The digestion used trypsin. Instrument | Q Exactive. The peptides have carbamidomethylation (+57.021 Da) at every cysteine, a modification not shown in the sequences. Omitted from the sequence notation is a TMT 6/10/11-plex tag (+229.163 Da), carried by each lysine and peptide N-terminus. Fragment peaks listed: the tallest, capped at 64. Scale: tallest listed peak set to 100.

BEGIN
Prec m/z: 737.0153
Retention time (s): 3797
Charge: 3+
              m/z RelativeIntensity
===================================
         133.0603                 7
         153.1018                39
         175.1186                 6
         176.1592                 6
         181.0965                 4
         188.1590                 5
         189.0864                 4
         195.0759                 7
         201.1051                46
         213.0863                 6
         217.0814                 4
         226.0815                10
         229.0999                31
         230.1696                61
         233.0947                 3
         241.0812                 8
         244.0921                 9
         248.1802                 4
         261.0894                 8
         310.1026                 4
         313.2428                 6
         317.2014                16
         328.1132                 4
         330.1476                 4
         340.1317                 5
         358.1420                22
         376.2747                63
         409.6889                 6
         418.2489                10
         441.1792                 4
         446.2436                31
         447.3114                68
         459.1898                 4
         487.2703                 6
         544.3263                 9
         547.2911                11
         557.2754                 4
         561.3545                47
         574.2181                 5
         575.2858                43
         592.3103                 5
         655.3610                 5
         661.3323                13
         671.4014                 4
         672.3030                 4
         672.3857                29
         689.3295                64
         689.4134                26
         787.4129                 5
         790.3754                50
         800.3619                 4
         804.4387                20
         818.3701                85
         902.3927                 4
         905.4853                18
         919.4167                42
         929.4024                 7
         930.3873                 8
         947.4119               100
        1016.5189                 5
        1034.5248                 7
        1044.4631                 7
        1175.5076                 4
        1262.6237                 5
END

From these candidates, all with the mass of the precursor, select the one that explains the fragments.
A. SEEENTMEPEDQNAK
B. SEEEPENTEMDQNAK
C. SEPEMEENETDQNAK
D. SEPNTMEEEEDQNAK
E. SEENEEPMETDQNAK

E; SEENEEPMETDQNAK. Matching the b and y ions to the spectrum gives 10 for A, 9 for B, 10 for C, 7 for D and 16 for E.

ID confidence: confident, 99%
Peaks accounted for:
947.4119	b6
818.3701	b5
447.3114	y2
689.3295	b4
376.2747	y1
230.1696	cleaved tag
790.3754	a5
561.3545	y3
201.1051	PM-CO internal
575.2858	b3
919.4167	a6
229.0999	PM internal
446.2436	b2
672.3857	y4-NH3
689.4134	y4
358.1420	EPM internal
804.4387	y5
905.4853	y6
317.2014	b1
661.3323	a4
547.2911	a3
418.2489	a2
226.0815	EN-H2O internal
244.0921	EN internal
544.3263	y3-NH3
930.3873	b6-NH3
261.0894	ME internal
1044.4631	b7
929.4024	b6-H2O
1034.5248	y7
787.4129	y5-NH3
574.2181	PMETD internal
1016.5189	y7-H2O
1262.6237	y9
340.1317	EPM-H2O internal
217.0814	TD internal
1175.5076	b8
459.1898	PMET internal
800.3619	b5-H2O
671.4014	y4-H2O
557.2754	b3-H2O
672.3030	b4-NH3
189.0864	TD-CO internal
233.0947	ME-CO internal